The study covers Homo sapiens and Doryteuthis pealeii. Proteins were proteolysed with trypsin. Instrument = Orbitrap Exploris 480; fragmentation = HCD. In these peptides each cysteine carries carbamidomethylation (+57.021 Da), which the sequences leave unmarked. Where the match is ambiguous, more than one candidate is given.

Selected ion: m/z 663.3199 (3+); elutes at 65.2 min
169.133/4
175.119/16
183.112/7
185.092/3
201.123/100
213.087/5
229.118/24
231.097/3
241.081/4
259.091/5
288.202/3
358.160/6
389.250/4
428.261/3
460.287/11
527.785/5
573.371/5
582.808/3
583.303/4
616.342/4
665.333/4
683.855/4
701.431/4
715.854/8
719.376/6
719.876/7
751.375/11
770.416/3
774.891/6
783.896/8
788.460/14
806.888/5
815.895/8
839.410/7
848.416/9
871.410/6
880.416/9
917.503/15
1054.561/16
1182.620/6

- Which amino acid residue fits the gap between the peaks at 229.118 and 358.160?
  The interval measures 129.042 and matches glutamate (E), residue mass 129.043.

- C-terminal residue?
  Arginine [R].

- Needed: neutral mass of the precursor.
  A neutral mass of 1986.938 Da follows from (m/z − 1.00728) × 3.

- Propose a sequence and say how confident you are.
  DLEEATM[Oxidation]QHESQIATLR (confidence 99%)

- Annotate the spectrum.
  175.12 y1
201.12 a2
229.12 b2
231.10 int EE-CO
241.08 int EE-H2O
259.09 int EE
288.20 y2
358.16 b3
389.25 y3
460.29 y4
527.79 y9(2+)
573.37 y5
582.81 y10-H2O(2+)
583.30 y10-NH3(2+)
665.33 y11(2+)
683.86 y12-CH4SO(2+)
701.43 y6
715.85 y12(2+)
719.38 y13-CH4SO(2+)
719.88 y13-CH4SO(2+)+i
751.38 y13(2+)
783.90 y14-CH4SO(2+)
788.46 y7
806.89 y14-H2O(2+)
815.90 y14(2+)
848.42 y15-CH4SO(2+)
871.41 y15-H2O(2+)
880.42 y15(2+)
917.50 y8
1054.56 y9
1182.62 y10